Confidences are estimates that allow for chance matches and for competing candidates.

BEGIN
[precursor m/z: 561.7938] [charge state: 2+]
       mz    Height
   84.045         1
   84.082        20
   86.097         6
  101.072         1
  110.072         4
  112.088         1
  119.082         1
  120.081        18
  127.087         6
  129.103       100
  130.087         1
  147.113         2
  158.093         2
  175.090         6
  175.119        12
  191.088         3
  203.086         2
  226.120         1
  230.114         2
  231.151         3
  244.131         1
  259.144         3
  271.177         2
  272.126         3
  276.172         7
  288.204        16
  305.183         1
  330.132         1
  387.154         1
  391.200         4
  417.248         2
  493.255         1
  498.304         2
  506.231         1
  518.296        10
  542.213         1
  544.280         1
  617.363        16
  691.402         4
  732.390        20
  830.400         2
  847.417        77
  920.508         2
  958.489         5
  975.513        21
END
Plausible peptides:
#1 FKDDVTEIR, probability 0.99
Error: +1.2 ppm
Intensity explained: 62%
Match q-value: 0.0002
Protein: Translation initiation factor IF-2 (infB, A0ABY3YYQ4)
Taxon: Streptomyces rimosus
Neutral mass: 1121.573 Da
Residues whose order the peaks leave open: none
Interpreted peaks: y1+ at 175.119, y2+ at 288.204, y3+ at 417.248, y4+ at 518.296, y5+ at 617.363, y6+ at 732.390, y7+ at 847.417, y8+ at 975.513, b2+ at 276.172, b3+ at 391.200, b4+ at 506.231, y1-NH3+ at 158.093, y2-NH3+ at 271.177, y8-NH3+ at 958.489, b2-NH3+ at 259.144, int. KD at 244.131, int. DDV at 330.132, imm(E-H2O) at 84.045, imm(K-NH3) at 84.082, imm(L/I) at 86.097, imm(R-NH3) at 112.088, imm(F) at 120.081

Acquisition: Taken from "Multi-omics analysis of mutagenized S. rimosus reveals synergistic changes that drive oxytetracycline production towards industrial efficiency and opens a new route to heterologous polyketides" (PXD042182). The sample is from Streptomyces rimosus subsp. rimosus. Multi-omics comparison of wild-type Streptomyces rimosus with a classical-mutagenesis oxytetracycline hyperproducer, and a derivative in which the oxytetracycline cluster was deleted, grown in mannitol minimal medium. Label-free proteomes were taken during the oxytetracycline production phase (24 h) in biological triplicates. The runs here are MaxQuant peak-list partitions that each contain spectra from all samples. Sample details: material: cells. Proteins were digested with trypsin. MS instrument: Q Exactive HF. These are deconvoluted peaks, so an ion of higher charge, the precursor included, can appear at its 1+ m/z.